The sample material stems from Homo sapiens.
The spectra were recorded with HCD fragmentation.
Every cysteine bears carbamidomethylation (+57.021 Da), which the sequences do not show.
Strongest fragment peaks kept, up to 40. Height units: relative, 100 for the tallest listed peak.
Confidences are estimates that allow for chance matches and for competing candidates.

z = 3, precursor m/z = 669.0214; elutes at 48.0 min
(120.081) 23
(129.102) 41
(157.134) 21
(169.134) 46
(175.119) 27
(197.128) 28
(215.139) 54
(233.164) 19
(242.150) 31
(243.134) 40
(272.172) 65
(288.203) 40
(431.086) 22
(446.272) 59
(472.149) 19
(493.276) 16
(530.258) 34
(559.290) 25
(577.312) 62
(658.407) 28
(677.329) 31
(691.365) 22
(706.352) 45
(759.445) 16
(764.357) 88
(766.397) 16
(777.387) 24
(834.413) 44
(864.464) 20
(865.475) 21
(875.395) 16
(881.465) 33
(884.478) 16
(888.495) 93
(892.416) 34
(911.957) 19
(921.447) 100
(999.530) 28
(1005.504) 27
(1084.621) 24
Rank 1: QIRFITEPVSGAEMGTLR, probability 0.99
Elemental formula: C87H145N25O27S; Monoisotopic mass: 2004.0462 Da; Matched intensity: 55%; From protein: Cingulin (CGN, Q9P2M7); Taxon: Homo sapiens; Order not fixed by the main ion series: Q1-I2, R3-I5, G15-T16
Labelled peaks:
imm F 120.081
int. PV-CO 169.134
y1 175.119
int. PV 197.128
int. IT 215.139
b2 242.150
y2 288.203
y4 446.272
b8++ 493.276
y11++ 559.290
y5 577.312
b5 658.407
y6 706.352
b6 759.445
y7 777.387
y8 834.413
b7 888.495
y9 921.447
b9 1084.621